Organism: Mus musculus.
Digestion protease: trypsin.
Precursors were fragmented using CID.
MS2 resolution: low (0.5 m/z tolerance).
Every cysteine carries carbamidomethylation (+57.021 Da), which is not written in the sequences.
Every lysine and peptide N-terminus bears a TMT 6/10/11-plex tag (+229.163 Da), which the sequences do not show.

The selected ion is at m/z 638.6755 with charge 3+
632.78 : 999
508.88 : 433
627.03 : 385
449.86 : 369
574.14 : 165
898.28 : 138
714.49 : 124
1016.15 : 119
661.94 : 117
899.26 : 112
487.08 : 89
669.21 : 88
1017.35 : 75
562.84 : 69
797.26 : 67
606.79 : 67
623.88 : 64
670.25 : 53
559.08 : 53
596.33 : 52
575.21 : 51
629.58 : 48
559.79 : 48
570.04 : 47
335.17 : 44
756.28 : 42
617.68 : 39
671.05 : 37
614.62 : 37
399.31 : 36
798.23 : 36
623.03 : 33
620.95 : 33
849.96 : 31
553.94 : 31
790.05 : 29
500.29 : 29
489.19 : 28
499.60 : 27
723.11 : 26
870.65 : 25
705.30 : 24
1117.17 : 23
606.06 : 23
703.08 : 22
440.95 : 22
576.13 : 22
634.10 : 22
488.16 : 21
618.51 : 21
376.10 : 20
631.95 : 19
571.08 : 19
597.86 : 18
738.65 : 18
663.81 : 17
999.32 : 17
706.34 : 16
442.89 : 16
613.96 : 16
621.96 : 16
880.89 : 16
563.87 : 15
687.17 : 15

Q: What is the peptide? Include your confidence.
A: NILVQTPESESPQSR
ID confidence: 99%

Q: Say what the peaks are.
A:
632.78 p-H2O+++
508.88 y9++
449.86 b6++
574.14 y5
898.28 b6
714.49 b11++
1016.15 y9
661.94 b10-H2O++
487.08 y4
669.21 b4
797.26 b5
559.08 y10++
575.21 y5 isotope
570.04 b3
798.23 b5 isotope
623.03 y11++
790.05 y7
1117.17 y10
703.08 y6
488.16 y4 isotope
571.08 b3 isotope

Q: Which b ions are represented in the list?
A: b3, b4, b5, b6 and b11.

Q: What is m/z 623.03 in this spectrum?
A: It is y11++ at m/z 623.03: the last 11 residues (QTPESESPQSR), charge 2+.